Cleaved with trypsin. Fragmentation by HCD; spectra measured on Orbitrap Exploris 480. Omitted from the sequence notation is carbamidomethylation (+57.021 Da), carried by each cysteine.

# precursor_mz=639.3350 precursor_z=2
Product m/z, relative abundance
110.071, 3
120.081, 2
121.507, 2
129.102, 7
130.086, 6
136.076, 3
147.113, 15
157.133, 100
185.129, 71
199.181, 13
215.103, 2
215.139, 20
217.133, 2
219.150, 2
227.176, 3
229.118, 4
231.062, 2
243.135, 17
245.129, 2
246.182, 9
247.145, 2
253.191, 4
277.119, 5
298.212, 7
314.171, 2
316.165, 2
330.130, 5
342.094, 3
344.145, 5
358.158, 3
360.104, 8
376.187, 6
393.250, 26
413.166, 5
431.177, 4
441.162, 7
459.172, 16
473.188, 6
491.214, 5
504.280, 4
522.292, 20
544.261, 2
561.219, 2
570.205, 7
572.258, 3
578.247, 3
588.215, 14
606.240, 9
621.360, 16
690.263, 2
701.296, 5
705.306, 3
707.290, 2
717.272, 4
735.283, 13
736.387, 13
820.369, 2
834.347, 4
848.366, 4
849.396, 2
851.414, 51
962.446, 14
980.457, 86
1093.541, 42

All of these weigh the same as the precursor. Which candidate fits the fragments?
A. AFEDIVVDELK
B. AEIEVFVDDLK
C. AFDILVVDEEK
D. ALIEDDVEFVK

D
Matched b and y ions by option: 1 for A, 3 for B, 1 for C and 11 for D.

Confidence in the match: 99%
Annotated peaks: 120.08 = F immonium, 129.10 = y1-H2O, 130.09 = y1-NH3, 147.11 = y1, 157.13 = a2, 185.13 = b2, 199.18 = internal-LI-CO, 215.10 = internal-DV, 215.14 = internal-IE-CO, 219.15 = internal-FV-CO, 227.18 = internal-LI, 229.12 = internal-VE, 231.06 = internal-DD, 243.14 = internal-IE, 246.18 = y2, 247.15 = internal-FV, 277.12 = internal-EF, 298.21 = b3, 330.13 = internal-DDV, 342.09 = internal-EDD-H2O, 344.15 = internal-DVE, 360.10 = internal-EDD, 376.19 = internal-VEF, 393.25 = y3, 459.17 = internal-EDDV, 473.19 = internal-IEDD, 491.21 = internal-DVEF, 504.28 = y4-H2O, 522.29 = y4, 621.36 = y5, 736.39 = y6, 851.41 = y7, 962.45 = y8-H2O, 980.46 = y8, 1093.54 = y9